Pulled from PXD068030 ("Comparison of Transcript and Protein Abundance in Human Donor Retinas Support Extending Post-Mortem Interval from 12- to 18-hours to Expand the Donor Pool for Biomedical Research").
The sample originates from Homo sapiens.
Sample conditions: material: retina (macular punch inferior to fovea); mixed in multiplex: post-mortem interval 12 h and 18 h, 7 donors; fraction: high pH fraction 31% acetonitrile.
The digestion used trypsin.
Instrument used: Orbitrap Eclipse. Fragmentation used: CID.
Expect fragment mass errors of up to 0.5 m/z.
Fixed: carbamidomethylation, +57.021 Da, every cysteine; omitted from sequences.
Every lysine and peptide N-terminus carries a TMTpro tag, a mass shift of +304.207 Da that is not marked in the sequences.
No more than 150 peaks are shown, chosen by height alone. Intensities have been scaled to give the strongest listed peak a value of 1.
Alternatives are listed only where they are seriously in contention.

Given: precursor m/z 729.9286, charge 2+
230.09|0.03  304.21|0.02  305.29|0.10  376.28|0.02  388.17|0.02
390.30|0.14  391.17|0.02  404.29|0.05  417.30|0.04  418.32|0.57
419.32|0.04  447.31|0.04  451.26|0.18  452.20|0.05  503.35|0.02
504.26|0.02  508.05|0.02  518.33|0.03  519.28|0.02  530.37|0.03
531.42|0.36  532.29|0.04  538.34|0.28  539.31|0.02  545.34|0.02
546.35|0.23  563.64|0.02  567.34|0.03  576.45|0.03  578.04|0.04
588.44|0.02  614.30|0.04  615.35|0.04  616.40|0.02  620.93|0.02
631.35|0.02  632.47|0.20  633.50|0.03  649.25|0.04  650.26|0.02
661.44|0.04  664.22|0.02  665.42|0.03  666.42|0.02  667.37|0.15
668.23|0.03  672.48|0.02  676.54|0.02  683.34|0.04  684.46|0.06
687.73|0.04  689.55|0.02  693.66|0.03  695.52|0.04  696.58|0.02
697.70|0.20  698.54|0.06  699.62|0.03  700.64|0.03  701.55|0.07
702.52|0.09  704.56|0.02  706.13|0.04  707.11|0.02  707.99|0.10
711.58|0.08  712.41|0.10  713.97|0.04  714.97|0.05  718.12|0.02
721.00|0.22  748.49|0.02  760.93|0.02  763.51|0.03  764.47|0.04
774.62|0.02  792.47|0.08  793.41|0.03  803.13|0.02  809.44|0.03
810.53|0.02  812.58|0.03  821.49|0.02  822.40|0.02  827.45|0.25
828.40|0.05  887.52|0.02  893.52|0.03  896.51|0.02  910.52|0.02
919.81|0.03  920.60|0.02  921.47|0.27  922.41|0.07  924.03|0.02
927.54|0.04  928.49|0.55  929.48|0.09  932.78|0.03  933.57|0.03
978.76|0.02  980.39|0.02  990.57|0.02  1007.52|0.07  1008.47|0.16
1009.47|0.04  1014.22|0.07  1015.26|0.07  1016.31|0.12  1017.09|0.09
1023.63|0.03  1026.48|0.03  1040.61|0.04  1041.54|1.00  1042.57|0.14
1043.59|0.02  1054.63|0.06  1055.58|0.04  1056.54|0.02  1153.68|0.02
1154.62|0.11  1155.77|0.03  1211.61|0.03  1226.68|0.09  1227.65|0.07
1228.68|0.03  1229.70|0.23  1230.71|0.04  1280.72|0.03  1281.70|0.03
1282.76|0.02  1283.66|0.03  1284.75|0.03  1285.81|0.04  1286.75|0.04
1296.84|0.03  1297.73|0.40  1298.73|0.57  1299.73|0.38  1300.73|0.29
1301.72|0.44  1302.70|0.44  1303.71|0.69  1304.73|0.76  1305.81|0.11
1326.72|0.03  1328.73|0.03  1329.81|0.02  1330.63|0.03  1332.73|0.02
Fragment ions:
* 390.30 = a1
* 418.32 = b1
* 419.32 = b1 M+1
* 451.26 = y1
* 452.20 = y1 M+1
* 503.35 = a2
* 531.42 = b2
* 532.29 = b2 M+1
* 538.34 = y2
* 539.31 = y2 M+1
* 632.47 = b3
* 633.50 = b3 M+1
* 667.37 = y3
* 668.23 = y3 M+1
* 721.00 = precursor-H2O^2
* 764.47 = a4
* 792.47 = b4
* 793.41 = b4 M+1
* 809.44 = y4-H2O
* 827.45 = y4
* 828.40 = y4 M+1
* 893.52 = a5
* 910.52 = y5-H2O
* 921.47 = b5
* 922.41 = b5 M+1
* 928.49 = y5
* 929.48 = y5 M+1
* 1008.47 = b6
* 1009.47 = b6 M+1
* 1023.63 = y6-H2O
* 1041.54 = y6
* 1042.57 = y6 M+1
ID: ILTCESK, very strong
Formula: C51[13C]14H113N11[15N]4O19S; Monoisotopic mass: 1457.8409 Da; Precursor mass error: +1.2 ppm; Intensity explained: 38%; Bonds covered: 6 of 6; Protein: Cell adhesion molecule 2 (CADM2, Q8N3J6); Species: Homo sapiens; Precursor neutral mass: 1457.843 Da; Stretches of unproven order: none